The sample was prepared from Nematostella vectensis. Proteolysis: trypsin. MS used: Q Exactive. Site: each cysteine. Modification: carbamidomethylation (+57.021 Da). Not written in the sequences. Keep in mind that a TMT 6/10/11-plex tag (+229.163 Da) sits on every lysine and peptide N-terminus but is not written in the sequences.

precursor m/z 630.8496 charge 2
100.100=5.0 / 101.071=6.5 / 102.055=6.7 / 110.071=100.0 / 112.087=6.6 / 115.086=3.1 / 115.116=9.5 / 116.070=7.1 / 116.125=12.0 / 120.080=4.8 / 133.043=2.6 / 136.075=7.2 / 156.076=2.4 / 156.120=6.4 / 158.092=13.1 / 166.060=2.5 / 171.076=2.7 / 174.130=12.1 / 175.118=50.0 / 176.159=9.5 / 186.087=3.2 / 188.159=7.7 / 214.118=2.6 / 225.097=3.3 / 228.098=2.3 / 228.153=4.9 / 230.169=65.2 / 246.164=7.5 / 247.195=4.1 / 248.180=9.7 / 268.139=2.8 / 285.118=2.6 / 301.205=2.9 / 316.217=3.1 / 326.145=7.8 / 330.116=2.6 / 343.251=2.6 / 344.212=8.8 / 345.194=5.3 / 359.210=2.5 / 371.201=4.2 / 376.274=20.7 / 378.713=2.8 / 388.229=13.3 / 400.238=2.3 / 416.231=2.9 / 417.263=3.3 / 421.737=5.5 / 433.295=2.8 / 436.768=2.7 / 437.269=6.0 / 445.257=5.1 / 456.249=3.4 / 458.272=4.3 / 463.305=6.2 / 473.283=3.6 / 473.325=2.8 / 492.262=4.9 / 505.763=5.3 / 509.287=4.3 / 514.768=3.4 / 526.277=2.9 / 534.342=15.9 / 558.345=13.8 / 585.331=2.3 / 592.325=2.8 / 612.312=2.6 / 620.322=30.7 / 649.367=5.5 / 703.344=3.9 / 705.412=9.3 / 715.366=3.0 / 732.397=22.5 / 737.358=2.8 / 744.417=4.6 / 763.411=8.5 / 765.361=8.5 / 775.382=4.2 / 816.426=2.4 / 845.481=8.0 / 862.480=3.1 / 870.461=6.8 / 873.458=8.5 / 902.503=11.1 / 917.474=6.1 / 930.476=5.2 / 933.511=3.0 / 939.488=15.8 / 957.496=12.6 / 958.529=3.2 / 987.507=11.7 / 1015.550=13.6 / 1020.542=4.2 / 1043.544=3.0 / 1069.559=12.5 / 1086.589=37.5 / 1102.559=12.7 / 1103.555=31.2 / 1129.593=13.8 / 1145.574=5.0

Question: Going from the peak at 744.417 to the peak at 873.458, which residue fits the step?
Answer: The peaks are 129.041 apart, matching glutamate (E) with residue mass 129.043.

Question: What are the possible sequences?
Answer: NTLWEGGVR
P(correct): 0.99
Could also be: nothing close

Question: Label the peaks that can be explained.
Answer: 102.055 -> Imm-E; 112.087 -> Imm-R-NH3; 158.092 -> y1-NH3; 175.118 -> y1; 214.118 -> internal GGV; 230.169 -> tag ion; 316.217 -> a1; 344.212 -> b1; 371.201 -> y4-NH3; 388.229 -> y4; 417.263 -> a2; 445.257 -> b2; 558.345 -> b3; 703.344 -> y6; 744.417 -> b4; 816.426 -> y7; 873.458 -> b5; 917.474 -> y8; 930.476 -> b6; 987.507 -> b7; 1069.559 -> b8-NH3; 1086.589 -> b8

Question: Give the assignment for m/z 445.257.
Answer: At m/z 445.257: b2, corresponding to the first 2 residues (NT), charge 1+.

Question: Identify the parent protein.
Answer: Sulfatase N-terminal domain-containing protein (NEMVEDRAFT_v1g81540, A7RH74), residues 278 to 286 (shared; other genes: 1).

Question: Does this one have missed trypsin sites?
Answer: None.